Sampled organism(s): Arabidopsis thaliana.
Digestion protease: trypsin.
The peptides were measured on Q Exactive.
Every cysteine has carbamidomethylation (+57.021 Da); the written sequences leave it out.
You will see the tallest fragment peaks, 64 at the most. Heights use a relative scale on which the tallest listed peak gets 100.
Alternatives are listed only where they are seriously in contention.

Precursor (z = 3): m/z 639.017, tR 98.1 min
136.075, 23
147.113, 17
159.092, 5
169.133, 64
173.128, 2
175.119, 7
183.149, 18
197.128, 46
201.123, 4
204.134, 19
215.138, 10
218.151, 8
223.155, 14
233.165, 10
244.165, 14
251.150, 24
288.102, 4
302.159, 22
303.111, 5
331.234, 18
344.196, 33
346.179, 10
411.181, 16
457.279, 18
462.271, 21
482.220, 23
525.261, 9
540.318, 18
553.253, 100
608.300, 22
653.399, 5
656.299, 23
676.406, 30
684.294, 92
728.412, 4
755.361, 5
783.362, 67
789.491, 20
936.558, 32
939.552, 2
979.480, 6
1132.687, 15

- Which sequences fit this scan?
  HLCAAMVPVFLTLMLAK
Certainty: near certain, 99%

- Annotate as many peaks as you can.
  y1 at 147.113 | y2 at 218.151 | y3 at 331.234 | y4 at 462.271 | y6 at 676.406 | y7 at 789.491 | y8 at 936.558 | y10 at 1132.687 | b2 at 251.150 | b3 at 411.181 | b4 at 482.220 | b5 at 553.253 | b6 at 684.294 | b7 at 783.362 | b9 at 979.480 | y2-NH3 at 201.123 | a2 at 223.155 | a5 at 525.261 | a6 at 656.299 | internal VP-CO at 169.133 | internal VP at 197.128 | internal LT at 215.138 | internal CAA at 303.111 | internal PVF at 344.196 | internal TLM at 346.179 | internal PVFL at 457.279

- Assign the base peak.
  The m/z 553.253 peak is b5, meaning the first 5 residues (HLCAA), charge 1+.

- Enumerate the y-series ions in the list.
  y1, y2, y3, y4, y6, y7, y8 and y10.

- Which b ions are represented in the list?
  b2, b3, b4, b5, b6, b7 and b9.